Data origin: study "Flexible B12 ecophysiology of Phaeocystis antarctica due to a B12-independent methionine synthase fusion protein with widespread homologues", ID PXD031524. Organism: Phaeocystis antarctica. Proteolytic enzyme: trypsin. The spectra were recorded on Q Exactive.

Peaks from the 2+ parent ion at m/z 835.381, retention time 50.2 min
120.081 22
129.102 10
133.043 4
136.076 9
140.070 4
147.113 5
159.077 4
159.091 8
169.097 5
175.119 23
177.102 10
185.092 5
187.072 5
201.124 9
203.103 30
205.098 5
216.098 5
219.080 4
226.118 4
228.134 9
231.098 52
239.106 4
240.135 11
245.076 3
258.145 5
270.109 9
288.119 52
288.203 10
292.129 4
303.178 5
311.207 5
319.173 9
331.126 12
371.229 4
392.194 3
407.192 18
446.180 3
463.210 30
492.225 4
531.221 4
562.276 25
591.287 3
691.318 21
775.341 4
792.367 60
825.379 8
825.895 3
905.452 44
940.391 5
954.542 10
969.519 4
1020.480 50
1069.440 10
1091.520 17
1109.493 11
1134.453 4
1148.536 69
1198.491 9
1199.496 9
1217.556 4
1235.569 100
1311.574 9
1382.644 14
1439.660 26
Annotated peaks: 1235.569 [y11]; 1148.536 [y10]; 792.367 [y6]; 231.098 [b2]; 288.119 [b3]; 1020.480 [y8]; 905.452 [y7]; 203.103 [a2]; 463.210 [y3]; 1439.660 [y13]; 562.276 [y4]; 175.119 [y1]; 120.081 [imm. F]; 691.318 [y5]; 1091.520 [y9]; 1382.644 [y12]; 331.126 [int. SGAD]; 177.102 [int. GF-CO]; 270.109 [b3-H2O]; 303.178 [y2]; 187.072 [int. EG]; 216.098 [int. SGA]; 205.098 [int. GF]; 1217.556 [y11-H2O]; 292.129 [int. GFS]; 133.043 [imm. C(cam)]; 159.077 [int. EG-CO]; 775.341 [y6-NH3]; 446.180 [y3-NH3]
Interpretation: TEGFSGADITEVC(cam)QR
Confidence: confident
Other candidates: n/a
Chemical formula: C68H108N20O27S
Share of listed intensity explained: 75%
Backbone bonds with an ion: 13 of 14
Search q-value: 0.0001
Species: Phaeocystis antarctica
Observed mass: 1668.747 Da
Residues whose order the peaks leave open: T1-E2